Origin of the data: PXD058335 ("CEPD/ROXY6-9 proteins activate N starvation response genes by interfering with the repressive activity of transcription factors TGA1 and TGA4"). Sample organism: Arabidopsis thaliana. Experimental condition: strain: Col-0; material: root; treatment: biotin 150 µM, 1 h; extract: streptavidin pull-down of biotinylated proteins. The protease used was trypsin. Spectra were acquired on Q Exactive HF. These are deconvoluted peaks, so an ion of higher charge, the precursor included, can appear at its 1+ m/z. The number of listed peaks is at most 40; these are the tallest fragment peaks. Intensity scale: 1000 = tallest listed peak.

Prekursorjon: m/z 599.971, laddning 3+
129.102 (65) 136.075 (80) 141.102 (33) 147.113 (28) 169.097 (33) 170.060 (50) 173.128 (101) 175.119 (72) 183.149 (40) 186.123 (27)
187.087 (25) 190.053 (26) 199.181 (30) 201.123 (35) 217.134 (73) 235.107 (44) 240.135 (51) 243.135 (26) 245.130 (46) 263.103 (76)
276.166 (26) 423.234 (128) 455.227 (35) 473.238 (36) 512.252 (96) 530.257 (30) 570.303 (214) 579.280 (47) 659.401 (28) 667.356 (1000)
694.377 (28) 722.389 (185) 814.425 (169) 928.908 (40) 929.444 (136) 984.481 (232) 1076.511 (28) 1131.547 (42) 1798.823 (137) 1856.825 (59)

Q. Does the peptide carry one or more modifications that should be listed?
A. No, there is none to report.

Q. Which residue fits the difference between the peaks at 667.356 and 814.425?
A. The two peaks differ by 147.069; this matches phenylalanine (F), residue mass 147.068.

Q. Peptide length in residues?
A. Peptide length = 14 residues.

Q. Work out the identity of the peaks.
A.
136.075 → Imm-Y
175.119 → y1
217.134 → int(FP-CO)
235.107 → int(FD-CO)
245.130 → int(FP)
263.103 → int(FD)
276.166 → y2
423.234 → y3
455.227 → b3
473.238 → int(PLFD)
512.252 → b4
570.303 → y4
667.356 → y5
722.389 → b6
814.425 → y6
929.444 → y7
984.481 → b8
1076.511 → y8
1131.547 → b9

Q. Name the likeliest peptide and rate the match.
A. {"KYYGPLFDFPFFTR": 0.99}

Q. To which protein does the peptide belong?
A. ATP-dependent helicase BRM (BRM, Q6EVK6), residues 650 to 663 (not unique: other genes encoding it, 3).